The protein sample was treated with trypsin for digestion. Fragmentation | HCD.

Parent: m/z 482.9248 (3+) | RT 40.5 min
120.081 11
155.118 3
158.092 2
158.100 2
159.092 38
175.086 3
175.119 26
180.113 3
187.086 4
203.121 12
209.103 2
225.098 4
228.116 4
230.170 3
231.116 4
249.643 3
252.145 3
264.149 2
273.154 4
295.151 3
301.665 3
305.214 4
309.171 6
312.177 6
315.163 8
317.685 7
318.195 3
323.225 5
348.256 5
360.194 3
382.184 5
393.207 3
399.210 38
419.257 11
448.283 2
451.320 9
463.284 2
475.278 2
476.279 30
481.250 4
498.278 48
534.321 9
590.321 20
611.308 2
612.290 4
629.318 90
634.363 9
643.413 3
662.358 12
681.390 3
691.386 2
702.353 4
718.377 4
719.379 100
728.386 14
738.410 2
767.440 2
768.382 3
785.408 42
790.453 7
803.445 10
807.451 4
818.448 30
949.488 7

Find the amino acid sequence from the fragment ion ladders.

Given a precursor m/z of 482.9248 and a charge of 3+, the neutral mass equals 1445.753 Da.

With water plus a proton (19.018) as the starting point, the y ladder from the C-terminus reads:
y1 175.119: +156.101 = R
y2 312.177: +137.058 = H
y3 399.210: +87.033 = S
y4 498.278: +99.068 = V
y5 629.318: +131.040 = M
y6 728.386: +99.068 = V
y7 785.408: +57.022 = G
Spacing between the final y ion and MH+: 661.35 = a gap, left open

b ions, from the N-terminus, starting at a proton (1.007):
b1 419.257: +418.250 = N with the terminal +304.21
b2 476.279: +57.022 = G
b3 662.358: +186.079 = W
b4 719.379: +57.021 = G
b5 818.448: +99.069 = V
b6 949.488: +131.040 = M

Matched peptide: (tmtpro)-NGWGVMVSHR. Calculated mass: 1445.752 Da.

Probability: 99%
Ions assigned: 158.092 = y1-NH3+, 159.092 = imm(W), 175.119 = y1+, 203.121 = VM-CO internal, 225.098 = SH internal, 231.116 = VM internal, 249.643 = y4++, 295.151 = y2-NH3+, 305.214 = intact tag, 312.177 = y2+, 315.163 = y5++, 382.184 = y3-NH3+, 393.207 = y7++, 399.210 = y3+, 419.257 = b1+, 448.283 = a2+, 476.279 = b2+, 481.250 = y4-NH3+, 498.278 = y4+, 611.308 = y5-H2O+, 612.290 = y5-NH3+, 629.318 = y5+, 634.363 = a3+, 662.358 = b3+, 691.386 = a4+, 702.353 = b4-NH3+, 719.379 = b4+, 728.386 = y6+, 768.382 = y7-NH3+, 785.408 = y7+, 790.453 = a5+, 818.448 = b5+, 949.488 = b6+